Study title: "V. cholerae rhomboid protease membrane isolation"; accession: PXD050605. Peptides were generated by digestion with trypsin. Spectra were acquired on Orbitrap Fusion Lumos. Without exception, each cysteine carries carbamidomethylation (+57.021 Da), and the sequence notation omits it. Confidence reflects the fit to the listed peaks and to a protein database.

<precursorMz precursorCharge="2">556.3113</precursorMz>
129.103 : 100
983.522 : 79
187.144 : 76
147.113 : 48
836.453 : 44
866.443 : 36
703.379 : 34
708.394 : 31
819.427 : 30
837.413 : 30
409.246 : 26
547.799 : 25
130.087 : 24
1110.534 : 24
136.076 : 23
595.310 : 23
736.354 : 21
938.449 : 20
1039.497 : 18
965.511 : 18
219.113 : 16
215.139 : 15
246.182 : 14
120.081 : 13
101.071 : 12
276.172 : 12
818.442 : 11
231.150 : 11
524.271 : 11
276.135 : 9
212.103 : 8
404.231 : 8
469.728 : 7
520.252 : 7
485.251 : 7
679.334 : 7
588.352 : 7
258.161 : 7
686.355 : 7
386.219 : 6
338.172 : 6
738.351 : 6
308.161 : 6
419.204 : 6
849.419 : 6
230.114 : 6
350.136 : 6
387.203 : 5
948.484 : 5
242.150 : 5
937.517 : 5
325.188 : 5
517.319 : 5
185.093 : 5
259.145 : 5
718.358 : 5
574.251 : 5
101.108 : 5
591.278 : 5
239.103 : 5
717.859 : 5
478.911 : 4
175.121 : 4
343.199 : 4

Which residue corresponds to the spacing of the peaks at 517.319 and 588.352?
Gap of 71.033 observed, consistent with residue mass 71.037 for alanine (A).

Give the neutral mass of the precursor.
It comes to 1110.608 Da, via (m/z − 1.00728) × 2.

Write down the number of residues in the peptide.
Residue count: 9.

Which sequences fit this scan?
- KFQLADYVK - 99%

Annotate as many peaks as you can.
101.071 -> Imm-Q, 101.108 -> a1, 120.081 -> Imm-F, 129.103 -> y1-H2O, 130.087 -> y1-NH3, 136.076 -> Imm-Y, 147.113 -> y1, 242.150 -> internal QL, 246.182 -> y2, 258.161 -> b2-H2O, 259.145 -> b2-NH3, 276.135 -> internal FQ, 276.172 -> b2, 350.136 -> internal ADY, 386.219 -> b3-H2O, 387.203 -> b3-NH3, 404.231 -> b3, 409.246 -> y3, 517.319 -> b4, 524.271 -> y4, 547.799 -> prec-NH3++, 588.352 -> b5, 595.310 -> y5, 686.355 -> b6-NH3, 703.379 -> b6, 708.394 -> y6, 818.442 -> y7-H2O, 819.427 -> y7-NH3, 836.453 -> y7, 849.419 -> b7-NH3, 866.443 -> b7, 937.517 -> a8, 948.484 -> b8-NH3, 965.511 -> b8, 983.522 -> y8
Apparently also in the isolation window: TLQTIATTTGGHYFR [z=3] - 175.121 -> y1, 215.139 -> b2, 343.199 -> b3, 485.251 -> y3, 679.334 -> y5, 736.354 -> y6, 938.449 -> y8, 1039.497 -> y9, 1110.534 -> y10